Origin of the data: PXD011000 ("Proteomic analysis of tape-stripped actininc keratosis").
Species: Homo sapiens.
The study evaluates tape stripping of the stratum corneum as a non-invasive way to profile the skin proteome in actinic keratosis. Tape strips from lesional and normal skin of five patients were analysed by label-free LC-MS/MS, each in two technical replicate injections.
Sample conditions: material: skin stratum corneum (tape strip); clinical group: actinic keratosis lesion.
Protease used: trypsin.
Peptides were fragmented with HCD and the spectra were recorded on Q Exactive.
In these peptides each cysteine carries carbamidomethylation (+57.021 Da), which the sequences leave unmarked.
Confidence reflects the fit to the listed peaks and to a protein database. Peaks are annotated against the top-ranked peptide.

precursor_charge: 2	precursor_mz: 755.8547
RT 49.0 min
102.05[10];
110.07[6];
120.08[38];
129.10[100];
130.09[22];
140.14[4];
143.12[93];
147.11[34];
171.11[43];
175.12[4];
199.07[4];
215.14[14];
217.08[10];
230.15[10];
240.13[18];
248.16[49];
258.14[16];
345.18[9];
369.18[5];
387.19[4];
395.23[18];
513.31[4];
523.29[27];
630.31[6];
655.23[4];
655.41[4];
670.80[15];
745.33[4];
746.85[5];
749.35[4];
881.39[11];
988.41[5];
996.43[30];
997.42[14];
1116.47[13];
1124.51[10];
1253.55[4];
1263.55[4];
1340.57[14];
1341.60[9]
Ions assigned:
102.05  imm E
120.08  imm F
129.10  y1-H2O
130.09  y1-NH3
143.12  a2
147.11  y1
171.11  b2
199.07  int SE-H2O
217.08  int SE
230.15  a3
240.13  b3-H2O
248.16  y2
258.14  b3
345.18  int SEK
369.18  b4-H2O
387.19  b4
395.23  y3
523.29  y5
630.31  b6
670.80  y12++
745.33  b7
746.85  precursor-H2O++
749.35  y7-NH3
881.39  y8
988.41  b9
996.43  y9
1116.47  b11
1124.51  y10
1253.55  y11
1263.55  b12
Proposed sequence: AVSEKDDQDGAFTK (confidence 99%)
Mods: none | Chemical formula: C63H99N17O26 | Error: +0.1 ppm | Share of listed intensity explained: 89% | Cleavages seen: 10 of 13 | Taxon: Homo sapiens | Neutral mass: 1509.695 Da | Termini: one end was not made by the enzyme